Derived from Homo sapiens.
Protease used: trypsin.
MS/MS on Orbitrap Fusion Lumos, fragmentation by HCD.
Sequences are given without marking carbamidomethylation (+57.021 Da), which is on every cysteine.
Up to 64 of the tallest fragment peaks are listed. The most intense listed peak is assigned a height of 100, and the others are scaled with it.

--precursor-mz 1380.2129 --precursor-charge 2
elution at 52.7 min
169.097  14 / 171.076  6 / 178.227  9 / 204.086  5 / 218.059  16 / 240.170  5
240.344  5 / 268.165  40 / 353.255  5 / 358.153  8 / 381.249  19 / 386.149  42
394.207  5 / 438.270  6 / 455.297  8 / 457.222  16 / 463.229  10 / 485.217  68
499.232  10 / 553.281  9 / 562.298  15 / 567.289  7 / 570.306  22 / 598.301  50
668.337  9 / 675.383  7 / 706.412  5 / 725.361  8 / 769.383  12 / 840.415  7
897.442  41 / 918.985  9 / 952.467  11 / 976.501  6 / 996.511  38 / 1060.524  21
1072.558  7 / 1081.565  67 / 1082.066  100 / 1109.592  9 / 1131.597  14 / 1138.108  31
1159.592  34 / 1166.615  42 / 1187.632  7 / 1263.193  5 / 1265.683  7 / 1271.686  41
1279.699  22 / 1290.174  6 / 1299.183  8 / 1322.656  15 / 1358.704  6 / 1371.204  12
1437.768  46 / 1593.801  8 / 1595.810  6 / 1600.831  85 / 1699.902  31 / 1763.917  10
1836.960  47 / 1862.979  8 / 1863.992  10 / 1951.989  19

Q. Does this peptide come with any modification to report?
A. No, nothing to report.

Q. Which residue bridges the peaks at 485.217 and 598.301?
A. Taking the difference yields 113.084, in agreement with leucine or isoleucine (L/I), residue mass 113.084.

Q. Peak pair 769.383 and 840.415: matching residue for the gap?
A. The two peaks differ by 71.032; this matches alanine (A), residue mass 71.037.

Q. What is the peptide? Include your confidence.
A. {"GCPAVLPIDHVYGTLGIVGATTTQRY": "near certain, 99%"}

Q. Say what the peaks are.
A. y20 2+ isotope (1082.07); y15 (1600.83); b5 (485.22); y20 2+ (1081.57); b6 (598.30); y17 (1836.96); y14 (1437.77); b4 (386.15); y11 (1166.62); y8 (897.44); y24 2+ (1271.69); internal-PAV (268.17); y9 (996.51); b11 (1159.59); y16 (1699.90); y21 2+ (1138.11); a6 (570.31); y12 (1279.70); b10 (1060.52); internal-PAVL (381.25); y18 (1951.99); a5 (457.22); b2 (218.06); b12 (1322.66); internal-PIDHV (562.30); internal-PA (169.10); a11 (1131.60); precursor-H2O 2+ (1371.20); y6 (769.38); b18 isotope (1863.99); b17 (1763.92); internal-PIDH (463.23); y17 2+ (918.99); y5 (668.34); y10 (1109.59); b15 (1593.80); internal-PIDHVY (725.36); b18 (1862.98); a4 (358.15); y20-H2O 2+ (1072.56); y22 2+ (1187.63); y7 (840.42); y4 (567.29); y18 2+ (976.50)

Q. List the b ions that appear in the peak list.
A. b2, b4, b5, b6, b10, b11, b12, b15, b17 and b18.

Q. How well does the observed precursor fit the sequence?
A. Expected m/z 1380.2129; deviation 0.0 ppm.

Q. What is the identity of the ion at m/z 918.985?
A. Identity of m/z 918.985: y17 2+ - the last 17 residues (HVYGTLGIVGATTTQRY), charge 2+.

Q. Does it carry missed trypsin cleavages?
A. Number missed: 1, directly after R25.